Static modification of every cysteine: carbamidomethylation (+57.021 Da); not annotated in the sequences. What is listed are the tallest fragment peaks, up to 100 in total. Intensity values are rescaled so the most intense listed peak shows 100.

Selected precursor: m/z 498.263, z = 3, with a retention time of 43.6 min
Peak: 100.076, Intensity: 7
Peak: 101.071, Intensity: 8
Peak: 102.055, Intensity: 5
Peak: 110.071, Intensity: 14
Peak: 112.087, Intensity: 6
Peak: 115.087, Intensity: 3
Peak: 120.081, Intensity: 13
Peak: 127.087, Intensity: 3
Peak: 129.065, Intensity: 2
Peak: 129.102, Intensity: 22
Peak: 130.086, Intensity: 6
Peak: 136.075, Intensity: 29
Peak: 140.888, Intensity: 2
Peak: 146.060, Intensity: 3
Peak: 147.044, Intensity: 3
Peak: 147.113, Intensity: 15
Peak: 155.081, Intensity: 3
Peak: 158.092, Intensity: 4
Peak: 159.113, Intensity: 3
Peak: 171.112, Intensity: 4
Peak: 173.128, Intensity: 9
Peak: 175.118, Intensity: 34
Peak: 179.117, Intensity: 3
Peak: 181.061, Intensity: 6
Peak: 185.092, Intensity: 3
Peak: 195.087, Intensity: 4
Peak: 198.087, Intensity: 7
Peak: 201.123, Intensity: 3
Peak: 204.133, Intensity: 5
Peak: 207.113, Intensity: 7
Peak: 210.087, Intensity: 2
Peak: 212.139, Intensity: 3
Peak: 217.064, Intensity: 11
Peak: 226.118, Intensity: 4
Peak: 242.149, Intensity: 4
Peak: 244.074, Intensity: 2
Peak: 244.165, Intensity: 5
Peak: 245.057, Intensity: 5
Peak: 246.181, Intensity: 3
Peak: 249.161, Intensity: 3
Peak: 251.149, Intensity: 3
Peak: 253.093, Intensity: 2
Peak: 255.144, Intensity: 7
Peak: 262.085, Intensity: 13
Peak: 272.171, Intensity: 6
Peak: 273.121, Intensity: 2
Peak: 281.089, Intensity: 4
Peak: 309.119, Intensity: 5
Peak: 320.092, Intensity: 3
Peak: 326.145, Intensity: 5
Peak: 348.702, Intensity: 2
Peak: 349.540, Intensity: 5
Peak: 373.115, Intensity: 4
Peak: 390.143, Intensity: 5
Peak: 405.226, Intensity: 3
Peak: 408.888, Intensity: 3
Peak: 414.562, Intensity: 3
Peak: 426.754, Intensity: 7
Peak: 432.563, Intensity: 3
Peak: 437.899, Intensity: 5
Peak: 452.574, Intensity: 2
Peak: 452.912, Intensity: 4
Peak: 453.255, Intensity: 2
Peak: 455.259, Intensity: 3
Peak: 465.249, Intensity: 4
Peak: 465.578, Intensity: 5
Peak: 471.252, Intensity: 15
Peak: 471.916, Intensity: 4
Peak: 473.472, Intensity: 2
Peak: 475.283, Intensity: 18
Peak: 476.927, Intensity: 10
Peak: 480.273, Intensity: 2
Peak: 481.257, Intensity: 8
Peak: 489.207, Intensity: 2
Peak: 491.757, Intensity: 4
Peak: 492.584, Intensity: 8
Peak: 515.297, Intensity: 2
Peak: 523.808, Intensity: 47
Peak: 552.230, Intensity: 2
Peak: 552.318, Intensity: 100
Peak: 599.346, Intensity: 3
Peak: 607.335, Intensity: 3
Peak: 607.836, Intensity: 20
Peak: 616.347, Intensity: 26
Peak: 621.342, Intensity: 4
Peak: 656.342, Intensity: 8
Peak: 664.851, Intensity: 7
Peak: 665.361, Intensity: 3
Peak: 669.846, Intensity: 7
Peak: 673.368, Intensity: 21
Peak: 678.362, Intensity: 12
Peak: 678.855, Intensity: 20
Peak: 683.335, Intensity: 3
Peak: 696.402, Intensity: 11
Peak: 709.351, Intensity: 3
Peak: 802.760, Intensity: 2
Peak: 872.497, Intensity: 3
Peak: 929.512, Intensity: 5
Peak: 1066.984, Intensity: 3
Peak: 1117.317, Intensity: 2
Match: M(ox)NQGPPRPPLVDR (99%)
Modified residues: oxidation on M1
Theoretical neutral mass: 1491.7616 Da
Share of listed intensity explained: 49%
Observed mass: 1491.767 Da
Residues whose order the peaks leave open: P9-D12
Ion assignments: imm(Q) = 101.071 | imm(R-NH3) = 112.087 | int(GP-CO) = 127.087 | int(GP) = 155.081 | y1-NH3 = 158.092 | y1 = 175.118 | b2-CH4SO = 198.087 | b2-H2O = 244.074 | b2-NH3 = 245.057 | b2 = 262.085 | y2-NH3 = 273.121 | b3-CH4SO = 326.145 | y6 2+ = 348.702 | b3-NH3 = 373.115 | b3 = 390.143 | y7 2+ = 426.754 | y8 2+ = 475.283 | precursor-CH4SO 3+ = 476.927 | precursor-NH3 3+ = 492.584 | y9-NH3 2+ = 515.297 | y9 2+ = 523.808 | y10 2+ = 552.318 | y5 = 599.346 | y11-NH3 2+ = 607.836 | y11 2+ = 616.347 | y12-NH3 2+ = 664.851 | y12 2+ = 673.368 | y6 = 696.402

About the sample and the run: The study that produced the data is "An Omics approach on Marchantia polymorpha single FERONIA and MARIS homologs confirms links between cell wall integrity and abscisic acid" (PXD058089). The sample was prepared from Marchantia polymorpha. The protease here was trypsin. Recorded with HCD fragmentation (instrument: Q Exactive Plus).